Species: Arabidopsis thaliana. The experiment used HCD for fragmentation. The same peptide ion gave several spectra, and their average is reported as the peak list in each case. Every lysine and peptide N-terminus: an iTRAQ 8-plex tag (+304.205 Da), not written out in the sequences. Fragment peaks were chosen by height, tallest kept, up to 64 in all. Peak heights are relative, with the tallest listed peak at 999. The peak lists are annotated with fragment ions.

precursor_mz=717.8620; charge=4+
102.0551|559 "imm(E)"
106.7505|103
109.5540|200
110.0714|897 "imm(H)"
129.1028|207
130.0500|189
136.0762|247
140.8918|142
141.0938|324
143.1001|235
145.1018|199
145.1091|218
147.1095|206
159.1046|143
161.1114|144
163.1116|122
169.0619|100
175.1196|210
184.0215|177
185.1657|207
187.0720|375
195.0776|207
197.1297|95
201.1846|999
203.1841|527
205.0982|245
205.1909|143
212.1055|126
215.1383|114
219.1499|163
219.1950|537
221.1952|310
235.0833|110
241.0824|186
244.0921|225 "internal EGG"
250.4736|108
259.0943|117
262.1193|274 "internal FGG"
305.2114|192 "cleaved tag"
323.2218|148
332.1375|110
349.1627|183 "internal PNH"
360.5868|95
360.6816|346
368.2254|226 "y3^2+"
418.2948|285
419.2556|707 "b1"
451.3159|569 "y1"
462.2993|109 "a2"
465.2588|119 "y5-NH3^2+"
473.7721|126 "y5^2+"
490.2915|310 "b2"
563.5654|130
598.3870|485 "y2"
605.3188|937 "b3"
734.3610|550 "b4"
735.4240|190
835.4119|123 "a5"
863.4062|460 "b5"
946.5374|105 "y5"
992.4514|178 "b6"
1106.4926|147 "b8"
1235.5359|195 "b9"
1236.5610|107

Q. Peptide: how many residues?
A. The peptide has 21 residues.

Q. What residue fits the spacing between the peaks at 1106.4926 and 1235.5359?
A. The spacing of 129.0433 matches glutamate (E), whose residue mass is 129.0426.

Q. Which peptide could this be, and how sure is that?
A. NADEEEGGELVFGGVDPNHFK
Match confidence: 0.99

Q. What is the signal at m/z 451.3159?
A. m/z 451.3159 corresponds to y1, i.e. the last residue (K), charge 1+.

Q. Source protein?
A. Aspartic proteinase A1 (APA1, O65390), residues 227 to 247.

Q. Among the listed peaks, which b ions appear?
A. b1, b2, b3, b4, b5, b6, b8 and b9.

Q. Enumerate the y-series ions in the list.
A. y1, y2, y3 and y5.